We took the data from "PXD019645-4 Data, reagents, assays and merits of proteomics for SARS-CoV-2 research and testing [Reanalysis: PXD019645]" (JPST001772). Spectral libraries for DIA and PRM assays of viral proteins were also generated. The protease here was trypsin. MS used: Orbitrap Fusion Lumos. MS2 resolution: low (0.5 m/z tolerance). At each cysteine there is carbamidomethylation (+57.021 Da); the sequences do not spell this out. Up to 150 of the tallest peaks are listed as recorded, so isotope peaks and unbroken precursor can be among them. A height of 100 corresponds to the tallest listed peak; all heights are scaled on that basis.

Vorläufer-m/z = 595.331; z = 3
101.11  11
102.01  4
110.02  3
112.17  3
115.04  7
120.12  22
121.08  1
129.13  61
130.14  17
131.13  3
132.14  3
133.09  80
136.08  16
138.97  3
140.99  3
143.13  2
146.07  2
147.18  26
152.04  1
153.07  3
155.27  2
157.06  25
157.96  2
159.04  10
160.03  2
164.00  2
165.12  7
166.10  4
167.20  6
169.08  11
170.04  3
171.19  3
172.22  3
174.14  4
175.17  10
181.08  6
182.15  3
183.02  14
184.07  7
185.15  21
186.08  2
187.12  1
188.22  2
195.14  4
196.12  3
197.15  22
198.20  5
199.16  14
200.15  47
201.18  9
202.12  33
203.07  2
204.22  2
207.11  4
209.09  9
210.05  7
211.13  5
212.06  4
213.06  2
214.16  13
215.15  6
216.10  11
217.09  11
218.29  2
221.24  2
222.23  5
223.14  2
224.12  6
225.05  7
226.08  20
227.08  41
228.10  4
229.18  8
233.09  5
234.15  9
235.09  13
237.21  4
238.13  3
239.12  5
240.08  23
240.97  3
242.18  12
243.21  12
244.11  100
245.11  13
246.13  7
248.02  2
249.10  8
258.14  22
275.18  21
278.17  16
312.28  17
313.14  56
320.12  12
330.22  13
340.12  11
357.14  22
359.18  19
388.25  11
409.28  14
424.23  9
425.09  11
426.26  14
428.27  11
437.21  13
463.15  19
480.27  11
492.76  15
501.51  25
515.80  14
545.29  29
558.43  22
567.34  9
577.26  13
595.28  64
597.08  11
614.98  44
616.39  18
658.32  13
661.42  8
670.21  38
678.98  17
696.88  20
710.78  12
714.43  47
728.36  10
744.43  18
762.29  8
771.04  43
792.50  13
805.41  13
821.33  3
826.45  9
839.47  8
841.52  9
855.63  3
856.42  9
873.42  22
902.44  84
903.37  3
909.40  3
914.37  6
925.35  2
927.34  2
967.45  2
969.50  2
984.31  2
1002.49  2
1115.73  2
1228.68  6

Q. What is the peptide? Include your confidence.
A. DQLAQLLEEKDLLQK [0.99]

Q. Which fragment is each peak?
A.
129.13 y1-H2O
147.18 y1
216.10 a2
226.08 b2-H2O
227.08 b2-NH3
244.11 b2
258.14 y2-NH3
275.18 y2
340.12 b3-NH3
357.14 b3
388.25 y3
428.27 b4
437.21 y7++
558.43 y9++
614.98 y10++
616.39 y5
678.98 y11++
714.43 y12++
744.43 y6
771.04 y13++
873.42 y7
1002.49 y8
1115.73 y9
1228.68 y10

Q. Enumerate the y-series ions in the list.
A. y1, y2, y3, y5, y6, y7, y8, y9, y10, y11, y12 and y13.

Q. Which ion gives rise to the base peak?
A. That's b2 at m/z 244.11, in other words the first 2 residues (DQ), charge 1+.